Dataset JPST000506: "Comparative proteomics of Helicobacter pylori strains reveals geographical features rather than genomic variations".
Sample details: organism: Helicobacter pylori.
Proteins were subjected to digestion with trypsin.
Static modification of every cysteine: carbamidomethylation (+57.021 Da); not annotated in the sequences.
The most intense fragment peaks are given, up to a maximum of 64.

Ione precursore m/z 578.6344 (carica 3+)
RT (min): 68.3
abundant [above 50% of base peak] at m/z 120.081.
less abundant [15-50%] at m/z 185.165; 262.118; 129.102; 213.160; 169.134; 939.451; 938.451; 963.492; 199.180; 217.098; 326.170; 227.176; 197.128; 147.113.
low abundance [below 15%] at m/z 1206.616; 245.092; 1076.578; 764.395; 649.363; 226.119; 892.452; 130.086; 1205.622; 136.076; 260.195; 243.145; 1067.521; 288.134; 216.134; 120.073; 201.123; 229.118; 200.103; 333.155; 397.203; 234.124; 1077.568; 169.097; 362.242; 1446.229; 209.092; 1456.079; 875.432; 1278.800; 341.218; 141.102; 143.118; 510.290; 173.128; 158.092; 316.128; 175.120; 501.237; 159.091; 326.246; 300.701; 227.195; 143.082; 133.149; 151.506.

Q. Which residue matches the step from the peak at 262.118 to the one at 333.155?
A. Observed 71.037, residue mass 71.037, matched to alanine (A).

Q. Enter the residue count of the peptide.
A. Peptide length = 15 residues.

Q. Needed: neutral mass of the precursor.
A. A neutral mass of 1732.881 Da follows from (m/z − 1.00728) × 3.

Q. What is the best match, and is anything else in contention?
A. FNAPVEIAQDTWSKK
Estimated confidence: confident

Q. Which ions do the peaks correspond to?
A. [(147.113, "y1+"), (362.242, "y3+"), (649.363, "y5+"), (764.395, "y6+"), (892.452, "y7+"), (963.492, "y8+"), (1076.578, "y9+"), (1205.622, "y10+"), (262.118, "b2+"), (333.155, "b3+"), (129.102, "y1-H2O+"), (130.086, "y1-NH3+"), (875.432, "y7-NH3+"), (245.092, "b2-NH3+"), (316.128, "b3-NH3+"), (1067.521, "b10-H2O+"), (234.124, "a2+"), (141.102, "internal AP-CO"), (169.097, "internal AP"), (169.134, "internal PV-CO"), (197.128, "internal PV"), (200.103, "internal AQ"), (201.123, "internal VE-CO"), (216.134, "internal SK"), (229.118, "internal VE"), (288.134, "internal TW"), (326.170, "internal PVE"), (510.290, "internal PVEIA"), (120.081, "imm F"), (159.091, "imm W"), (1206.616, "y10+ isotope")]